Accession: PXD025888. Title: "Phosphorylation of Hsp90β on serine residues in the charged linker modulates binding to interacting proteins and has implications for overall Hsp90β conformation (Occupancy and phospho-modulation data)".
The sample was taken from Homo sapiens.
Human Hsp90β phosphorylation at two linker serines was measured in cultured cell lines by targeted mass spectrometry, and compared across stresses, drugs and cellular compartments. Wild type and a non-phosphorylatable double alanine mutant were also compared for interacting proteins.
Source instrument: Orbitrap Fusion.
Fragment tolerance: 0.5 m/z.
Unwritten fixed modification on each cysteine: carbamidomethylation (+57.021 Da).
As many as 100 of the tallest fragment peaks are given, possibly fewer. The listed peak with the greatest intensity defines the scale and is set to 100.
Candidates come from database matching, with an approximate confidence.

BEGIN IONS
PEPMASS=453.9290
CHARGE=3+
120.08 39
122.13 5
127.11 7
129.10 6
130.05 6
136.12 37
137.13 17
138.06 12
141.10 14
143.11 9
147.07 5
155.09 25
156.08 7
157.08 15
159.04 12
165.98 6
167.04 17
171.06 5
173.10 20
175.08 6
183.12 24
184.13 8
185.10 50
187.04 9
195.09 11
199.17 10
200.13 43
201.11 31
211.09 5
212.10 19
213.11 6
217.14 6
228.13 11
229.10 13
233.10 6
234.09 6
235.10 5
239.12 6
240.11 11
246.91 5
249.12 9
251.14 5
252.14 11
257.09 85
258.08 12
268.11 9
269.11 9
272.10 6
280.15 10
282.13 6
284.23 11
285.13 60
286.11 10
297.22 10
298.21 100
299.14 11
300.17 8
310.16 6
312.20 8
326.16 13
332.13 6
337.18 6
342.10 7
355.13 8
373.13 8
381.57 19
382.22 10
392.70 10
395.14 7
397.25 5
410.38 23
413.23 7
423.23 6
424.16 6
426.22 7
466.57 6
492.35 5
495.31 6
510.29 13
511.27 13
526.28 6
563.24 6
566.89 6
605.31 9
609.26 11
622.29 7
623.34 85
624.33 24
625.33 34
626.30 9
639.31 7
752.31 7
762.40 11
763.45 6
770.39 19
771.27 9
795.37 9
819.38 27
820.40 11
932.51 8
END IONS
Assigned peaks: 185.10 = y1, 284.23 = y2, 397.25 = y3, 199.17 = y3^2, 625.33 = y5, 762.40 = y6, 381.57 = y6^2, 819.38 = y7, 410.38 = y7^2, 932.51 = y8, 510.29 = y9^2, 566.89 = y10^2, 623.34 = y11^2, 228.13 = b2, 167.04 = y1-H2O, 211.09 = b2-NH3, 200.13 = a2, 626.30 = y5 iso1, 763.45 = y6 iso1, 820.40 = y7 iso1
Candidates:
  NLLSLGHNNIVR(+10) - 99%
Mass error: -0.5 ppm; Protein: Cleavage stimulation factor subunit 1 (CSTF1, Q05048); Residues: 390-401; Species: Homo sapiens